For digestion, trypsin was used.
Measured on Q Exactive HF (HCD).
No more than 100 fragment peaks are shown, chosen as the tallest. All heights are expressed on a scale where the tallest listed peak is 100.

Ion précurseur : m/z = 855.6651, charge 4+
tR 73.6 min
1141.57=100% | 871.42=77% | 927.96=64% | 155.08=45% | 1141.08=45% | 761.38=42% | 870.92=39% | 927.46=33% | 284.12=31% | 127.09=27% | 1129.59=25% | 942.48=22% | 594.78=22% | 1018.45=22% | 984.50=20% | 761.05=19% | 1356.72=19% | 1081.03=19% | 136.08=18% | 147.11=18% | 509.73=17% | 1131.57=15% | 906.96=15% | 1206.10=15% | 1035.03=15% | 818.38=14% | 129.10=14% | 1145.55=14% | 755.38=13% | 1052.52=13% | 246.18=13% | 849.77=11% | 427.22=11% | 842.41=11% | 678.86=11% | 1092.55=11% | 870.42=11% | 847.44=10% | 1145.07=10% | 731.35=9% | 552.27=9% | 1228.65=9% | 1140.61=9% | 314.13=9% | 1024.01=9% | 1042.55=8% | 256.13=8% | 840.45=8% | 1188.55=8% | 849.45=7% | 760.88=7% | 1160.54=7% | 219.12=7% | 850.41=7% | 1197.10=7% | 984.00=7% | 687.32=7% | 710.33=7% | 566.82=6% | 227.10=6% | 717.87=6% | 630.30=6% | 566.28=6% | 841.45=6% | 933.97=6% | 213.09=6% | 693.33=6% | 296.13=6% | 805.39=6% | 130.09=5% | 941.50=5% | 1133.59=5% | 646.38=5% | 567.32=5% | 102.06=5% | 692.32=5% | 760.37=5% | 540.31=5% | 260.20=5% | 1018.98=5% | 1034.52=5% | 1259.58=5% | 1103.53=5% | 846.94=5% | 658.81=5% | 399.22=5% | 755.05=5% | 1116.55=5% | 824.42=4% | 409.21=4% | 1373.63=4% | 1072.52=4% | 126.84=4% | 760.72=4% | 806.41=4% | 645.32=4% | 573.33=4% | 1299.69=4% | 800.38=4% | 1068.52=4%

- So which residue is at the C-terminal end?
  K = lysine.

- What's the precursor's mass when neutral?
  3418.631 Da, where the mass equals 4 times (m/z − 1.00728).

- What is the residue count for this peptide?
  The peptide has 35 residues.

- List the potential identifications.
  M[+15.9949]VGRVGDSPCIGAGGYADNNLGAVSTTGHGESILK - confident, 99%

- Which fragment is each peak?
  immonium E = 102.06; y1-H2O = 129.10; y1-NH3 = 130.09; immonium Y = 136.08; y1 = 147.11; a2 = 219.12; y2 = 260.20; b10^2 = 509.73; b12^2 = 594.78; b13^2 = 630.30; y6 = 646.38; b14^2 = 658.81; y14^2 = 678.86; b15^2 = 687.32; b7 = 731.35; b8-H2O = 800.38; b8 = 818.38; y8 = 840.45; y17^2 = 849.45; y18^2 = 906.96; y19-NH3^2 = 933.97; y9 = 941.50; y19^2 = 942.48; b10 = 1018.45; y20^2 = 1024.01; y10 = 1042.55; y21^2 = 1052.52; y22-NH3^2 = 1072.52; y22^2 = 1081.03; y23^2 = 1116.55; y11 = 1129.59; y24^2 = 1145.07; b12 = 1188.55; y12 = 1228.65; b13 = 1259.58; y13 = 1299.69; y14 = 1356.72; b15 = 1373.63

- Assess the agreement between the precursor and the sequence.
  Compared with the calculated m/z (855.6634), the error amounts to +2.0 ppm.